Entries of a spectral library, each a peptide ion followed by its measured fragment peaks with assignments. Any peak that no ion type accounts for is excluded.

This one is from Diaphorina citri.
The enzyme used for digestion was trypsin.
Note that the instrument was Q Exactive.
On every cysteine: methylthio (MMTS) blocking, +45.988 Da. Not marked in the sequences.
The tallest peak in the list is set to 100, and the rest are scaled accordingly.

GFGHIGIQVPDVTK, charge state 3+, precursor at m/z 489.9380
110.072	58% "immonium H"
120.081	70% "immonium F"
129.102	64% "y1-H2O"
130.086	22% "y1-NH3"
147.113	32% "y1"
167.093	11% "internal-GH-CO"
177.102	38% "a2"
185.092	14% "internal-PD-CO"
195.088	15% "internal-GH"
213.088	36% "internal-PD"
248.161	21% "y2"
280.158	17% "y5(2+)"
312.155	15% "internal-VPD"
347.228	22% "y3"
399.179	15% "b4"
413.201	14% "internal-PDVT"
462.254	18% "y4"
512.259	17% "b5"
559.309	100% "y5"
569.276	17% "b6"
682.365	29% "b7"
810.421	27% "b8"
Reliability: high

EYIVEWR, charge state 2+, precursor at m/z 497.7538
72.081	25% "immonium V"
86.097	100% "immonium L/I"
136.075	28% "immonium Y"
158.093	8% "y1-NH3"
175.118	15% "y1"
265.117	35% "a2"
275.101	10% "b2-H2O"
361.198	43% "y2"
490.242	28% "y3"
589.314	30% "y4"
702.388	15% "y5"
Reliability: high